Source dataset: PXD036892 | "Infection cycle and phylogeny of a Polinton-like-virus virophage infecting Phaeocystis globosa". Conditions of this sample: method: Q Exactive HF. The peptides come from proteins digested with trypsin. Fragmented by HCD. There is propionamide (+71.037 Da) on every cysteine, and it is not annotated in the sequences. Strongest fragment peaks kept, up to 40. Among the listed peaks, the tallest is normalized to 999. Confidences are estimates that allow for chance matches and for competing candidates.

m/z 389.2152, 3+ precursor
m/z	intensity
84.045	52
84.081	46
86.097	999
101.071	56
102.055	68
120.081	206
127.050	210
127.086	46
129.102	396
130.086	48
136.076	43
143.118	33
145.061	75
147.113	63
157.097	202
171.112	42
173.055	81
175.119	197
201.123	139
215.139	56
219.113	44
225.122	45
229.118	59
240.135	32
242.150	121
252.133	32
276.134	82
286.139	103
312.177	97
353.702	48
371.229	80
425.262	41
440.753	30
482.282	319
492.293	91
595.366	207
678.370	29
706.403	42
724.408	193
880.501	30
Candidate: GDLGVELGLHR
Reliability: high
Modifications: none | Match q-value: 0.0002 | Order not shown by the fragments: G1-D2, G4-V5
What each peak is:
84.045	52	E-H2O immonium
84.081	46	none
86.097	999	L/I immonium
101.071	56	none
102.055	68	E immonium
120.081	206	none
127.050	210	none
127.086	46	none
129.102	396	internal GV-CO
130.086	48	none
136.076	43	none
143.118	33	internal LG-CO
145.061	75	a2
147.113	63	none
157.097	202	internal GV
171.112	42	internal LG
173.055	81	b2
175.119	197	y1
201.123	139	internal DL-CO
215.139	56	none
219.113	44	none
225.122	45	none
229.118	59	internal DL
240.135	32	none
242.150	121	none
252.133	32	none
276.134	82	none
286.139	103	b3
312.177	97	y2
353.702	48	y6-H2O(2+)
371.229	80	none
425.262	41	y3
440.753	30	y8(2+)
482.282	319	y4
492.293	91	none
595.366	207	y5
678.370	29	none
706.403	42	y6-H2O
724.408	193	y6
880.501	30	y8